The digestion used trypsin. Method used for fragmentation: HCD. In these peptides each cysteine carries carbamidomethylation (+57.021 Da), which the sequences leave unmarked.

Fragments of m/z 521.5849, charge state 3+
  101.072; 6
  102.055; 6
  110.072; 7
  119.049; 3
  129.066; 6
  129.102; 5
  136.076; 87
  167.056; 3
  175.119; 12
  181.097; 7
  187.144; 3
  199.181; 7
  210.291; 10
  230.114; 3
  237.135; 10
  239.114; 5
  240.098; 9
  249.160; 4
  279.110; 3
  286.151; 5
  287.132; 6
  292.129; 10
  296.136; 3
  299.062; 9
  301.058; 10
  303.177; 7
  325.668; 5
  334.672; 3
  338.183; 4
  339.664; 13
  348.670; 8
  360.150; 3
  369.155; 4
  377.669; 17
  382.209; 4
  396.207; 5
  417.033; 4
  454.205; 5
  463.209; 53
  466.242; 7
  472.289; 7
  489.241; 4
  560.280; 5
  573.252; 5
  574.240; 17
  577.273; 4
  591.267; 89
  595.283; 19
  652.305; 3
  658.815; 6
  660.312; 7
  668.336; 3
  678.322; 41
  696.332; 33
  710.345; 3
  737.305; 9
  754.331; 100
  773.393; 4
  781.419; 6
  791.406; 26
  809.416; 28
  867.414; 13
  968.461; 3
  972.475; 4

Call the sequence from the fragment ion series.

The precursor, m/z 521.5849 with charge state 3+, has neutral mass 1561.733 Da.

y series, reading in from the C-terminus, initial value water plus a proton (19.018):
y1 175.119: +156.101 = R
y2 303.177: +128.058 = Q
y3 463.209: +160.032 = C(+57.02)
y4 591.267: +128.058 = Q
y5 754.331: +163.064 = Y
y6 867.414: +113.083 = L/I
y7 968.461: +101.047 = T
How far from the last y ion to MH+? 594.28 = an unassigned stretch

From the N-terminus, the b series, with one proton (1.007) as its origin:
b2 237.135: +236.128 = a gap that fits H + V (order open)
b3 338.183: +101.048 = T
b4 466.242: +128.059 = Q
b5 595.283: +129.041 = E
b6 696.332: +101.049 = T
b7 809.416: +113.084 = L/I
b8 972.475: +163.059 = Y

These singly charged ions give only part of the sequence: [gap 236.128]TQETLYQCQR. Mass does not tell L from I, so L stands for either.

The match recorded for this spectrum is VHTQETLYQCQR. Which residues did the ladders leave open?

Gap 236.128 -> VH (236.127)
The peptide's calculated mass is 1561.731 Da.

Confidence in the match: near certain, 98%
Annotated peaks: y5 (754.33); y4 (591.27); immonium Y (136.08); y3 (463.21); b6-H2O (678.32); b6 (696.33); b7 (809.42); b7-H2O (791.41); b5 (595.28); y4-NH3 (574.24); y5²⁺ (377.67); y6 (867.41); b6-H2O²⁺ (339.66); y1 (175.12); b2 (237.14); internal YQ (292.13); y5-NH3 (737.31); b6²⁺ (348.67); y2 (303.18); immonium H (110.07); b4 (466.24); a7 (781.42); immonium Q (101.07); immonium E (102.06); y2-NH3 (286.15); b7-H2O²⁺ (396.21); internal HT (239.11); b3 (338.18); y5-NH3²⁺ (369.16); b8 (972.48); b5-H2O (577.27); y4²⁺ (296.14); a6 (668.34); internal TQ (230.11); y7 (968.46)